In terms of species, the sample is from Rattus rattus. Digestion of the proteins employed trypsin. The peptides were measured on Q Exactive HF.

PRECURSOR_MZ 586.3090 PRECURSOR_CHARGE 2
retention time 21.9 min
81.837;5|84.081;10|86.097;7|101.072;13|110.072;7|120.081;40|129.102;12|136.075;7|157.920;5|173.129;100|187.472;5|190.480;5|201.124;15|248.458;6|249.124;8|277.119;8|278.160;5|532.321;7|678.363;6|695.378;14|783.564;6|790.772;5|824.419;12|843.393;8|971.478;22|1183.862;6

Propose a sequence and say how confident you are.
TVFEYQTRK, very strong

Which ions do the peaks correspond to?
84.08,imm. K-NH3
101.07,imm. Q
120.08,imm. F
129.10,y1-H2O+
136.08,imm. Y
173.13,a2+
201.12,b2+
249.12,internal FE-CO
277.12,internal FE
532.32,y4+
678.36,y5-NH3+
695.38,y5+
824.42,y6+
971.48,y7+

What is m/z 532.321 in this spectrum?
That's y4+ at m/z 532.321, in other words the last 4 residues (QTRK), charge 1+.

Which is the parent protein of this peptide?
Collagen alpha-1(III) chain (Col3a1, P13941, Rattus norvegicus), residues 1424 to 1432.

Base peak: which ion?
What appears at m/z 173.129 is a2+, namely the first 2 residues (TV), charge 1+, minus CO.

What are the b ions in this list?
b2.